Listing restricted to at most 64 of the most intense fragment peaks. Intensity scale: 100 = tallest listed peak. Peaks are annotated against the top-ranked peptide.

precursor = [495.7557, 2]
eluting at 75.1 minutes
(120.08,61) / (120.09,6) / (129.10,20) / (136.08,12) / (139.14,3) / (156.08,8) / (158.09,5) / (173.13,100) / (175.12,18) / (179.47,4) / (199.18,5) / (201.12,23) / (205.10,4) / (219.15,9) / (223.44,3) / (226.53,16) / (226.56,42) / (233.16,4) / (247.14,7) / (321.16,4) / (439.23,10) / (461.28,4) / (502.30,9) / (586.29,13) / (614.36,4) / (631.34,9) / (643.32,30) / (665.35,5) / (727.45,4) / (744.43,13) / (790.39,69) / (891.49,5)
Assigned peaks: 173.13 (a2) | 790.39 (y6) | 120.08 (immonium F) | 643.32 (y5) | 201.12 (b2) | 175.12 (y1) | 586.29 (y4) | 136.08 (immonium Y) | 439.23 (y3) | 158.09 (y1-NH3) | 321.16 (y2-NH3) | 205.10 (int(FG))
Proposed peptide: SIFGFTYR - firm, 99%
Modifications: none
Calculated monoisotopic mass: 989.4971 Da
Mass error: -0.2 ppm
Intensity explained: 66%
Bonds covered: 5 of 7
Protein's organism: Fervidobacterium changbaicum
Neutral mass: 989.497 Da
Order not fixed by the main ion series: S1-I2, T6-Y7

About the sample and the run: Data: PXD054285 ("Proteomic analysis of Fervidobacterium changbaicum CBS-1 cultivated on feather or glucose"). In terms of species, the sample is from Fervidobacterium changbaicum. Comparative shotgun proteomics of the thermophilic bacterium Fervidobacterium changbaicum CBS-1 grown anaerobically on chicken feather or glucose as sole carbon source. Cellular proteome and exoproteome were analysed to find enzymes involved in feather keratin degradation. Recorded for this sample: strain: CBS-1; genome: CP026721. Proteins were subjected to digestion with trypsin. Instrument for these spectra: Orbitrap Exploris 480.